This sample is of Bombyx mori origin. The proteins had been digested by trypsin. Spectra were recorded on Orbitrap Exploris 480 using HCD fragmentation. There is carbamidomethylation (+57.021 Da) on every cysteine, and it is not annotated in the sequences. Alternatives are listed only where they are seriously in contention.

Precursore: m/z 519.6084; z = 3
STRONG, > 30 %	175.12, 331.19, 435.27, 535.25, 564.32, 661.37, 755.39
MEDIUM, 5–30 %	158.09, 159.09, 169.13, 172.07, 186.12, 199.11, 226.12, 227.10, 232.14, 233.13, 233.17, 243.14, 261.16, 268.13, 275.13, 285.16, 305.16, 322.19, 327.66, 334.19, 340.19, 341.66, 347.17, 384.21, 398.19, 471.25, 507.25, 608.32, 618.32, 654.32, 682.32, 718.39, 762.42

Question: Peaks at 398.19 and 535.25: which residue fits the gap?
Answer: Here the gap is 137.06, a match for histidine (H) with its residue mass of 137.06.

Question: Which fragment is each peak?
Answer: y(1)-NH3 = 158.09, y(1) = 175.12, internal-TP = 199.11, internal-PE = 227.10, a(2) = 233.13, internal-FL-CO = 233.17, internal-EI = 243.14, internal-FL = 261.16, b(4)²⁺ = 268.13, internal-HH = 275.13, y(2)-NH3 = 305.16, y(2) = 322.19, y(5)²⁺ = 331.19, b(3)-CH4SO = 334.19, internal-PEI = 340.19, b(5)²⁺ = 341.66, b(3) = 398.19, y(3) = 435.27, b(4)-CH4SO = 471.25, a(4) = 507.25, b(4) = 535.25, y(4) = 564.32, b(10)²⁺ = 618.32, a(5) = 654.32, y(5) = 661.37, b(5) = 682.32, y(6) = 762.42

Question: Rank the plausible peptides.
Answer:
1. M[Oxidation]LHHFLTPEIFR [almost certain]

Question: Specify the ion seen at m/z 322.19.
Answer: The ion y(2) accounts for m/z 322.19: the last 2 residues (FR), charge 1+.

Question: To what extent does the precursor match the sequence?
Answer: The theoretical m/z is 519.6063, which gives an error of +4.1 ppm.

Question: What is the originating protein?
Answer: Aminopeptidase (apn2, O76151), residues 434 to 445; it is shared, with other genes numbering 1.

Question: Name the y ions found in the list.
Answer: y1, y2, y3, y4, y5 and y6.